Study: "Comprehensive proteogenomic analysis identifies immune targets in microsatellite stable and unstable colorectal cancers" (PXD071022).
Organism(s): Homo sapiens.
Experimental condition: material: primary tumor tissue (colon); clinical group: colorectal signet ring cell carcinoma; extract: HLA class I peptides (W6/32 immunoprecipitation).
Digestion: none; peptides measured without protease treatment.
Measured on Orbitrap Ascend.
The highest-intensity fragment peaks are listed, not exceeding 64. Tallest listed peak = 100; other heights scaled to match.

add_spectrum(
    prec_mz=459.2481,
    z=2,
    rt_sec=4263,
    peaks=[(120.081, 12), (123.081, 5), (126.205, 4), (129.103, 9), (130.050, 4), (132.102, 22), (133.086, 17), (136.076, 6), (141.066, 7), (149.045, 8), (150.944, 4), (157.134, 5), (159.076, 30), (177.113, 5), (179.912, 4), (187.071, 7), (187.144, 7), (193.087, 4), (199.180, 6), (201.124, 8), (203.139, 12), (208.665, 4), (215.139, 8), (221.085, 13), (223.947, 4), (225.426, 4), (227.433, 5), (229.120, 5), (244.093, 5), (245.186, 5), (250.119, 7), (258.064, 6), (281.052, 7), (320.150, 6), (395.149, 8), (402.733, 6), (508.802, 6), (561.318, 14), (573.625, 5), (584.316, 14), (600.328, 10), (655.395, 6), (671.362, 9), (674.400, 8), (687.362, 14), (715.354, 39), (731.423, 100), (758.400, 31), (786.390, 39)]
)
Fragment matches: y1 = 132.102 | y2 = 203.139 | y5 = 561.318 | y6 = 674.400 | y7 = 731.423 | b2 = 187.071 | b3 = 244.093 | b6 = 584.316 | b7 = 715.354 | b8 = 786.390 | a2 = 159.076 | a7 = 687.362 | a8 = 758.400
Candidate peptides: {"DAGIRAMAL": 0.99}
Formula: C38H68N12O12S
Intensity explained: 58%
Source protein: Lipopolysaccharide-responsive and beige-like anchor protein (LRBA, P50851)
Precursor neutral mass: 916.482 Da